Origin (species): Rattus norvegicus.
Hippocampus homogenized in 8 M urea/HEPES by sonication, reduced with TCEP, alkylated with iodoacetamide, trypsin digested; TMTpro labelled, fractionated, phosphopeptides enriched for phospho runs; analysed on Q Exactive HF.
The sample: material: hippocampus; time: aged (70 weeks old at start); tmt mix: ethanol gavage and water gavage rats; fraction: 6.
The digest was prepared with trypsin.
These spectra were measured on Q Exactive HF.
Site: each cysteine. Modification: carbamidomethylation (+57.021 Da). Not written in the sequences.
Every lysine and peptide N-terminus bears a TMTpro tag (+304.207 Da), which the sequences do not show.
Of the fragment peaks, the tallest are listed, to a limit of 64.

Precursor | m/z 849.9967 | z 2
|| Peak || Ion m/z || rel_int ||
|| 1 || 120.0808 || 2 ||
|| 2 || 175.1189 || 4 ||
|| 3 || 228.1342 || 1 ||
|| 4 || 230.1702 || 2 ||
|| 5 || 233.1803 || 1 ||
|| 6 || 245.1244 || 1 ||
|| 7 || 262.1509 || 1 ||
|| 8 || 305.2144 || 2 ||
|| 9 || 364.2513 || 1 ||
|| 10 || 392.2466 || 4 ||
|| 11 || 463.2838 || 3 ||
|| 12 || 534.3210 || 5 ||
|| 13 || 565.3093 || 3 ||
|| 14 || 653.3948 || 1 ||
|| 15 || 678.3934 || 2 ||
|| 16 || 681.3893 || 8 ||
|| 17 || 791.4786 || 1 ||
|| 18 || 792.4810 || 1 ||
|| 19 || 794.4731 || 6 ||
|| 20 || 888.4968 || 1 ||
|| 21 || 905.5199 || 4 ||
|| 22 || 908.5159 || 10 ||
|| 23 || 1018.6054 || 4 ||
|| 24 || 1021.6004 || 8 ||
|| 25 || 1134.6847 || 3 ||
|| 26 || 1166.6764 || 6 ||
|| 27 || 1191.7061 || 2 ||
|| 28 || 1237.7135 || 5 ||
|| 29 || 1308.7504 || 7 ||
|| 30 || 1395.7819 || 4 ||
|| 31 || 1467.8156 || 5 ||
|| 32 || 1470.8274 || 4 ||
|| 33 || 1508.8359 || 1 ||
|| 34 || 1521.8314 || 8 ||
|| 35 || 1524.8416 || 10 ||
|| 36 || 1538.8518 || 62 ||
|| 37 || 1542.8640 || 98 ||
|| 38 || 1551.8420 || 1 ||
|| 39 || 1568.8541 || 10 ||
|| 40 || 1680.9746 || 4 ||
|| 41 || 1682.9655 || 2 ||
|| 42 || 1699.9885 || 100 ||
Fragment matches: imm. F at 120.08 | y1 at 175.12 | y2-NH3 at 245.12 | y2 at 262.15 | cleaved tag at 305.21 | a1 at 364.25 | b1 at 392.25 | b2 at 463.28 | b3 at 534.32 | y5 at 565.31 | a4 at 653.39 | y6 at 678.39 | b4 at 681.39 | y7 at 791.48 | b5 at 794.47 | y8-NH3 at 888.50 | y8 at 905.52 | b6 at 908.52 | y9 at 1018.61 | b7 at 1021.60 | b8 at 1134.68 | b9 at 1191.71
What it could be:
1) SAAFLNLIGFVSR: 0.99
Modified residues: only the fixed ones | Error: -0.0 ppm | Share of listed intensity explained: 19% | Bonds covered: 11 of 12 | Taxon: Rattus norvegicus | Residues the ladder does not order: F10-V11